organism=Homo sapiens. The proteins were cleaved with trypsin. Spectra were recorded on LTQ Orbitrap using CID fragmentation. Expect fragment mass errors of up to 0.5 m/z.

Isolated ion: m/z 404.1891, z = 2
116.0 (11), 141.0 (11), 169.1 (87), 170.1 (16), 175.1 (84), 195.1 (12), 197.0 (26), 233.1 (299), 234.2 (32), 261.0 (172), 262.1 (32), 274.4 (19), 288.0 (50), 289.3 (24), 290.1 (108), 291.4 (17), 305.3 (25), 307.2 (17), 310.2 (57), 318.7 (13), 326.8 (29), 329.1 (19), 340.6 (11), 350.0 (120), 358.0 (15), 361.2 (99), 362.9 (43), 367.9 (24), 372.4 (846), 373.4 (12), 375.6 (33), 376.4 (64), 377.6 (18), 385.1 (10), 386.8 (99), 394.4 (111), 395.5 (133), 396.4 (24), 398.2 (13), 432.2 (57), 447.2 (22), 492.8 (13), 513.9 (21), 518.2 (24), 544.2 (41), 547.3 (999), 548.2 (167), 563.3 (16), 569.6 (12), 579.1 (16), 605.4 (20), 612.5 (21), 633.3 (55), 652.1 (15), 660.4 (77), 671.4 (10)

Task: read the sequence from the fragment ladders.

The 2+ precursor at m/z 404.1891 corresponds to a neutral mass of 806.364 Da.

The y ladder begins at 19.018 (water plus a proton) and is read from the C-terminus:
y1 175.1: +156.1 = R
y2 290.1: +115.0 = D
y3 361.2: +71.1 = A
y4 432.2: +71.0 = A
y5 547.3: +115.1 = D
y6 660.4: +113.1 = L/I
From the end of the y ladder to the whole peptide (MH+): 147.0 = a gap consistent with F, or M(+15.99)

The b ions, taken from the N-terminus, build up from a proton (1.007):
b2 261.0: +260.0 = perhaps E + M, or F + L/I, or L/I + M(+15.99), or P + Y (order unknown)
b? 447.2: +186.2 = perhaps W, or A + D, or E + G, or S + V (order unknown)
b? 518.2: +71.0 = A
b? 633.3: +115.1 = D
Final b -> MH+ less water: 156.1 = R

The steps fix <gap 147.0>LDAADR, where a mass stands for residues that they leave open. I and L are not distinguished.

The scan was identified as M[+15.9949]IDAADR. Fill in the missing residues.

The gap of 147.0 is M[+15.9949], calculated 147.035.
Its calculated mass is 806.359 Da, and the precursor gives 806.364.

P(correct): 99%
Marked peaks: y1 (175.1) | a2 (233.1) | b2 (261.0) | y2 (290.1) | y3 (361.2) | precursor-H2O^2 (395.5) | y4 (432.2) | b4 (447.2) | b5 (518.2) | y5 (547.3) | y5 iso1 (548.2) | b6 (633.3) | y6 (660.4)